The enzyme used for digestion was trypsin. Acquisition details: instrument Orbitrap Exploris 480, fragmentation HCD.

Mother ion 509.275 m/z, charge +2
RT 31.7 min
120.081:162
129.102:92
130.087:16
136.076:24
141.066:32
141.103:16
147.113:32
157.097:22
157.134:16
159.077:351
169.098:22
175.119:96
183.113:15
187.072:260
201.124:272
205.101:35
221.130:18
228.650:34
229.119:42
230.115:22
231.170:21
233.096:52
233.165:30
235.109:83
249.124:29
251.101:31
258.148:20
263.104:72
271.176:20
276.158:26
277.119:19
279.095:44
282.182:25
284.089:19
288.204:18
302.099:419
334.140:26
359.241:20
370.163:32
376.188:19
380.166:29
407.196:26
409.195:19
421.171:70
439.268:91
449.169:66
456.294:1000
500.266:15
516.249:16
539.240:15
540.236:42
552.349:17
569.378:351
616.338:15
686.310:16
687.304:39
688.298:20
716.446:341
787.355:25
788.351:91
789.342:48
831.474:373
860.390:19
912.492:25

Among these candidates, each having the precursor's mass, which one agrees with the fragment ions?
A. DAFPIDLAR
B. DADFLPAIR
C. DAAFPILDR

B
Looking at matched b and y ions, we get 5 for A, 11 for B and 3 for C.

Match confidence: 0.99
Fragment ions:
175.119: y1
288.204: y2
359.241: y3
456.294: y4
228.650: y4^2
569.378: y5
716.446: y6
831.474: y7
187.072: b2
302.099: b3
449.169: b4
271.176: y2-NH3
439.268: y4-NH3
552.349: y5-NH3
284.089: b3-H2O
159.077: a2
421.171: a4
500.266: p-H2O^2
141.103: internal-PA-CO
169.098: internal-PA
235.109: internal-DF-CO
263.104: internal-DF
282.182: internal-LPA
334.140: internal-ADF
376.188: internal-DFL
120.081: Imm-F